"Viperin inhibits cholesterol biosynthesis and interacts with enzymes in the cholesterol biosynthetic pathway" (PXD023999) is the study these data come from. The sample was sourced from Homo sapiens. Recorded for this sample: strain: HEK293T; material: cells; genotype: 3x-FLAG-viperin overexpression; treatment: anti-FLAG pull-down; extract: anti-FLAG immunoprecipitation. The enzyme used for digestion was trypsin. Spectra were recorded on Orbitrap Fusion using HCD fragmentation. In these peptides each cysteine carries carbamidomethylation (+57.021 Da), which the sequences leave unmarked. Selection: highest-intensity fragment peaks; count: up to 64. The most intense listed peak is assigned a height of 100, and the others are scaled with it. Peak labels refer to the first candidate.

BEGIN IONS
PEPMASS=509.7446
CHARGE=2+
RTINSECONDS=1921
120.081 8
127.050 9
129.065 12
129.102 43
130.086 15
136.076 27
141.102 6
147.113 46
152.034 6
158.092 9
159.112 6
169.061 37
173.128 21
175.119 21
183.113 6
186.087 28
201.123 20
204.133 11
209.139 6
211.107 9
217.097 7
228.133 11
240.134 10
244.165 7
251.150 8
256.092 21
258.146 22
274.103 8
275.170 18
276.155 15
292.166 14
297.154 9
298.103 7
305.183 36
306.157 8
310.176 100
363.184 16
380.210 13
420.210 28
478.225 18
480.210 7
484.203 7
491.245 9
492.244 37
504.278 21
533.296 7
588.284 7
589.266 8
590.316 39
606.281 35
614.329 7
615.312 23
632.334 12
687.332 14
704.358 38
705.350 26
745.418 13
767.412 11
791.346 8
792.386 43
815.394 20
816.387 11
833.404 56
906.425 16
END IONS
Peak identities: y1 at 147.11 | y3 at 305.18 | y4 at 420.21 | y5 at 533.30 | y6 at 590.32 | y7 at 704.36 | y8 at 833.40 | b2 at 186.09 | y1-H2O at 129.10 | y1-NH3 at 130.09 | y5-H2O++ at 258.15 | y7-NH3 at 687.33 | y8-H2O at 815.39 | b2-NH3 at 169.06 | b3-NH3 at 298.10 | a2 at 158.09 | internal DGT-H2O at 256.09 | internal DGT at 274.10
Sequences that fit: {"GQENGLDGTK": "99%"}
Mods: none; Elemental formula: C40H67N13O18; Precursor error: +1.9 ppm; Share of listed intensity explained: 40%; Cleavages seen: 7 of 9; Protein's organism: Homo sapiens; Precursor neutral mass: 1017.475 Da; Order taken from the database: G1-Q2, G8-T9